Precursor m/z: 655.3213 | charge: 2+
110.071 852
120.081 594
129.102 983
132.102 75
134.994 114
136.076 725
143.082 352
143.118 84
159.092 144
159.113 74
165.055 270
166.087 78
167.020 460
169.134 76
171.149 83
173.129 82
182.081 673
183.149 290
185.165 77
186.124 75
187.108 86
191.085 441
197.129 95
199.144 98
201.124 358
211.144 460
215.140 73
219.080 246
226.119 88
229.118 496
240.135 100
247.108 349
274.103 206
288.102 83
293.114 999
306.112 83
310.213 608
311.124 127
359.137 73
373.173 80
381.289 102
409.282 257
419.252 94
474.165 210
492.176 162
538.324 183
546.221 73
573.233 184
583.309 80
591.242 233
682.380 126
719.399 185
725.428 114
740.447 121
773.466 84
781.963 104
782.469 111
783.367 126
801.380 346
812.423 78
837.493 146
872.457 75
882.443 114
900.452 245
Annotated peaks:
m/z 136.076: Y immonium
m/z 182.081: y_1
m/z 191.085: a_2
m/z 219.080: b_2
m/z 274.103: SAD internal
m/z 288.102: b_3-H2O
m/z 293.114: y_2-H2O
m/z 306.112: b_3
m/z 310.213: VPL internal
m/z 311.124: y_2
m/z 359.137: b_4-H2O
m/z 373.173: SADV internal
m/z 409.282: VPLV internal
m/z 474.165: b_5-H2O
m/z 492.176: b_5
m/z 538.324: PLVVE internal
m/z 573.233: b_6-H2O
m/z 591.242: b_6
m/z 719.399: y_6
m/z 783.367: b_8-H2O
m/z 801.380: b_8
m/z 872.457: a_9
m/z 882.443: b_9-H2O
m/z 900.452: b_9
Leading candidate: SMSADVPLVVEY 0.99
Elemental formula: C58H92N12O20S; Calculated mass: 1308.6272 Da; Explained intensity: 45%; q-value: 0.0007; Protein match: Proliferating cell nuclear antigen (PCNA, P12004); Location: 228-239

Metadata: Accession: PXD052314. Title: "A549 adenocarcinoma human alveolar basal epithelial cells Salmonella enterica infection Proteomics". The study's record names Escherichia coli and Homo sapiens. Recorded for this sample: strain: A549; material: cells. Take into account that no protease digestion was applied to these peptides. Setup: Orbitrap Exploris 480, HCD.